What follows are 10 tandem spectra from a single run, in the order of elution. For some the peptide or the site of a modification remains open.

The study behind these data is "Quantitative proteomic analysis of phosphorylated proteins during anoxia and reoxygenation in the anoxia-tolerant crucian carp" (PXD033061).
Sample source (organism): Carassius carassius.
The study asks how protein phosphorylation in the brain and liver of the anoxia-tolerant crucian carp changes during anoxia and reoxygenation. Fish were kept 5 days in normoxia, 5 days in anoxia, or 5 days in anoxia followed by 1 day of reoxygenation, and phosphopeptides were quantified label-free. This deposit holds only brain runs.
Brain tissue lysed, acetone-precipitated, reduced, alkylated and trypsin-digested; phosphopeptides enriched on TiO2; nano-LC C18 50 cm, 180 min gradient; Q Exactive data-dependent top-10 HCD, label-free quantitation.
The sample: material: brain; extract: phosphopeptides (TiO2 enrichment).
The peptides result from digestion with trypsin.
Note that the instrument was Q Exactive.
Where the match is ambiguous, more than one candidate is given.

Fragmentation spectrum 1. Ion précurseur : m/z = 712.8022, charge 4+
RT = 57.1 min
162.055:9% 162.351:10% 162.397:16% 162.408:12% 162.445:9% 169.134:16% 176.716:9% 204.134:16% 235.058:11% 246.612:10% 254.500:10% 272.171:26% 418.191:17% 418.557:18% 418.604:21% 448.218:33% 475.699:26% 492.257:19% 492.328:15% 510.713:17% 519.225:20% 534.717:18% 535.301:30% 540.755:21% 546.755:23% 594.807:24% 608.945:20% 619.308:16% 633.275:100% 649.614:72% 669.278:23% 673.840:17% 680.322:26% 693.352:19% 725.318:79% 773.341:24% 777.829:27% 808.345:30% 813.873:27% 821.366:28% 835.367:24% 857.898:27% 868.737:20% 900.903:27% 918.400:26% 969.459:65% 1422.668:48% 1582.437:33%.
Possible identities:
1. IGHHSTSDDSSAYRS[+79.9663]VDEVNYWDK - likely
2. IGHHSTSDDSS[+79.9663]AYRSVDEVNYWDK - long shot
3. IGHHSTSDDS[+79.9663]SAYRSVDEVNYWDK - long shot
Peak annotations (top candidate):
448.218,y3
725.318,y5
835.367,b8
418.191,b8^2
475.699,b9^2
519.225,b10^2
813.873,y13-H3PO4^2
900.903,y15-H3PO4^2

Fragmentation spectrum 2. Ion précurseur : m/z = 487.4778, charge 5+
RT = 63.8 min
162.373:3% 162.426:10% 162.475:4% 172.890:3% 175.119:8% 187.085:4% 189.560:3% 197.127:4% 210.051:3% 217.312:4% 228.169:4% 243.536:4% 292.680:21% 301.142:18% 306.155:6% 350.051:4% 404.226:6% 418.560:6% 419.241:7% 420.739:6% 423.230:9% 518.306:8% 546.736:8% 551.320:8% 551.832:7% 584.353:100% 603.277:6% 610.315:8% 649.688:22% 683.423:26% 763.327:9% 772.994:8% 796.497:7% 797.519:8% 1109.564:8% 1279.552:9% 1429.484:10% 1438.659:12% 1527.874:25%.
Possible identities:
1. VKLEGHELPSELPAHLVPPSKR - very likely
Peak annotations:
175.119,y1
584.353,y5
292.680,y5^2
683.423,y6
796.497,y7
551.320,y10^2
1527.874,y14
228.169,b2
610.315,b11^2
649.688,b18^3
197.127,VP internal
306.155,PAH internal
419.241,LPAH internal
518.306,PAHLV internal

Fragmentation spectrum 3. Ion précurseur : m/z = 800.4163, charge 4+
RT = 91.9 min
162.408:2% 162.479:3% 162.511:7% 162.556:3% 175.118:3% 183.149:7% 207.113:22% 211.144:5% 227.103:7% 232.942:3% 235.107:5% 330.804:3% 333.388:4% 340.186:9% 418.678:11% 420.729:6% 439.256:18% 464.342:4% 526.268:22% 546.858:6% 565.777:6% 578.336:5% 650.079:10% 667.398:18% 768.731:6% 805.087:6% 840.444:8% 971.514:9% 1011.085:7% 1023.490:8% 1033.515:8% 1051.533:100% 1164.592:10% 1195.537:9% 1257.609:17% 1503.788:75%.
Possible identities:
1. YASIC[+57.0215]QQHGIVPIVEPEILPDGDHNLKR - very likely
Peak annotations:
175.118,y1
667.398,y5
1051.533,y9
526.268,y9^2
1164.592,y10
1503.788,y13
971.514,y17^2
235.107,b2
1257.609,b11
1033.515,y9-H2O
207.113,a2
183.149,PI-CO internal
211.144,PI internal
227.103,EP internal
340.186,PEI internal
439.256,PIVE internal

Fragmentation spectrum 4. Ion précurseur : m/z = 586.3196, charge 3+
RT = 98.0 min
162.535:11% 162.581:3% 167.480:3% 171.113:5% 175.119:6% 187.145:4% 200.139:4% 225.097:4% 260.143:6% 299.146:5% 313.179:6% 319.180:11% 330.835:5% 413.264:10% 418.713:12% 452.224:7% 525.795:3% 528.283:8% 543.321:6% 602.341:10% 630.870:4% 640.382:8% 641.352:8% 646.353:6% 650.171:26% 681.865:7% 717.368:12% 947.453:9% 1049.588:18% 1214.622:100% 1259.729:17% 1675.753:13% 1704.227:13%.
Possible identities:
1. LGIMKPGLTEDQLWR - near certain
Peak annotations:
175.119,y1
602.341,y4
717.368,y5
947.453,y7
1214.622,y10
171.113,b2
640.382,b6
260.143,MK internal

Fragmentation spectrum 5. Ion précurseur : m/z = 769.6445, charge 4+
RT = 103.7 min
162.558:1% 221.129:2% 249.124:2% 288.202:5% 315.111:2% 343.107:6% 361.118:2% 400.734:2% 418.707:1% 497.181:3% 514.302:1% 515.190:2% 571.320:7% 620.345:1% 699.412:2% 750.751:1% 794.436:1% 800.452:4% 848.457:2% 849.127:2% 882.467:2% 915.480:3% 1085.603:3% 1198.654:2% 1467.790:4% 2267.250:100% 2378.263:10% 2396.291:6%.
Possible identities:
1. EAC[+57.0215]ATFEPGSIQYRPVGIALDTKGPEIR - very likely
Peak annotations:
288.202,y2
514.302,y4
571.320,y5
699.412,y6
400.734,y7^2
915.480,y8
1085.603,y20^2
2267.250,y21
2396.291,y22
1198.654,y22^2
848.457,y23^3
361.118,b3
2378.263,y22-H2O
343.107,b3-H2O
515.190,b5-H2O
221.129,TF-CO internal
249.124,TF internal

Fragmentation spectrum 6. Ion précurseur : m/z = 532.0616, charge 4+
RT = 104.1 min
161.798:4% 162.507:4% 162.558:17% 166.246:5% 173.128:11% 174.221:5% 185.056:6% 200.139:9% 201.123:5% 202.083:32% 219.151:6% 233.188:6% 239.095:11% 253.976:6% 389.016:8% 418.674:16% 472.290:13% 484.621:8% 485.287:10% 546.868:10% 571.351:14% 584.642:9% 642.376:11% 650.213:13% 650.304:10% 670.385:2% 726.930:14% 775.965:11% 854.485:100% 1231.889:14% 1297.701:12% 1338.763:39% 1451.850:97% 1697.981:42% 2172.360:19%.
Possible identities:
1. LSNIFVIGKGNKPWVSLPR - very likely
Peak annotations:
472.290,y4
571.351,y5
854.485,y7
1338.763,y12
1451.850,y13
484.621,y13^3
775.965,y14^2
1697.981,y15
642.376,y17^3
201.123,b2
173.128,a2
202.083,SN internal

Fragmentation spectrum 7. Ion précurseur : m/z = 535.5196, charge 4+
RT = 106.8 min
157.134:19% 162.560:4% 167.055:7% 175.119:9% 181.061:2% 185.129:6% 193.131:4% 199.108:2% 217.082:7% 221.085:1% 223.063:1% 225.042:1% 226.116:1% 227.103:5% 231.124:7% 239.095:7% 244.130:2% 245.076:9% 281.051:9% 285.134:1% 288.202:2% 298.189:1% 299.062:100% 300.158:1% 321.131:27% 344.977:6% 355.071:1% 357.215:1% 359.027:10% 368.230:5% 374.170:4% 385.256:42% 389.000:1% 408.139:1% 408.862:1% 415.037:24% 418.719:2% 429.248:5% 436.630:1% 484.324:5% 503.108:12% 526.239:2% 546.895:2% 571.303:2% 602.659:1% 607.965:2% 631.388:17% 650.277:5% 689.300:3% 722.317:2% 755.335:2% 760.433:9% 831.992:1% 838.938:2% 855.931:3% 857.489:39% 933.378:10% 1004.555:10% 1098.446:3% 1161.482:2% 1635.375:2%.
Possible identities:
1. ALDEYYDKHFPEFVPLR - near certain
Peak annotations:
175.119,y1
288.202,y2
385.256,y3
193.131,y3^2
484.324,y4
631.388,y5
760.433,y6
857.489,y7
429.248,y7^2
1004.555,y8
855.931,y13^2
185.129,b2
300.158,b3
368.230,y3-NH3
157.134,a2
374.170,FPE internal
408.139,DEY internal

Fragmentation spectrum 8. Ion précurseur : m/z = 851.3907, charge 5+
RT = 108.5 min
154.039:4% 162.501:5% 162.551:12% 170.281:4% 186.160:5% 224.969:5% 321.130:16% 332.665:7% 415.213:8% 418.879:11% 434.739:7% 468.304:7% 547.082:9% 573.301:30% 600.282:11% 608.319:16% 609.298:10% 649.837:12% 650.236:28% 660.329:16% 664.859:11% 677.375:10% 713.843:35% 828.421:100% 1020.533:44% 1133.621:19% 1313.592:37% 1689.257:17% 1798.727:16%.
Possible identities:
1. RRLSDSS[+79.9663]FVANLPNGYMMDLQRPSSSSSSSSPASPATER - long shot
2. RRLS[+79.9663]DSSFVANLPNGYMMDLQRPSSSSSSSSPASPATER - long shot
3. RRLSDS[+79.9663]SFVANLPNGYMMDLQRPSSSSSSSSPASPATER - long shot
Peak annotations (top candidate):
573.301,y5
660.329,y6
828.421,y8
600.282,b10^2
1313.592,b11
713.843,b12^2
608.319,b11-H3PO4^2
664.859,b12-H3PO4^2

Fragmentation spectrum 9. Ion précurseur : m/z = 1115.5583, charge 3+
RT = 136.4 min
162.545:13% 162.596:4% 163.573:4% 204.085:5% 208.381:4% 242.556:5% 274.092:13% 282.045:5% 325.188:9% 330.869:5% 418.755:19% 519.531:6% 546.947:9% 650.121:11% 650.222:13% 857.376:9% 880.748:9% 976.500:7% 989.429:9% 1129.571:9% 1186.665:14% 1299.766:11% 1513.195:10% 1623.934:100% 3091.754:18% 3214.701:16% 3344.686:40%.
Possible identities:
1. [-17.0265]-QKYGQDATNVGDEGGFAPNILENKEALELLK - toss-up
Peak annotations:
1186.665,y10
1299.766,y11
1623.934,y14
989.429,b9
857.376,b8-H2O
3344.686,prec
325.188,PNI internal

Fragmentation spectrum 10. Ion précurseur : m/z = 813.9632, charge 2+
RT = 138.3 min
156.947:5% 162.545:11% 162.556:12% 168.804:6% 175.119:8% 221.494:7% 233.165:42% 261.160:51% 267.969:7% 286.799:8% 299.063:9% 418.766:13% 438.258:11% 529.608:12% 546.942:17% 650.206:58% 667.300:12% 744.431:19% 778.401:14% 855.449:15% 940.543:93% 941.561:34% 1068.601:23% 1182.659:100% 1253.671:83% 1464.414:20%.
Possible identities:
1. FLIAGGGAPEIELALR - very likely
Peak annotations:
175.119,y1
940.543,y8
1068.601,y10
1182.659,y12
1253.671,y13
261.160,b2
233.165,a2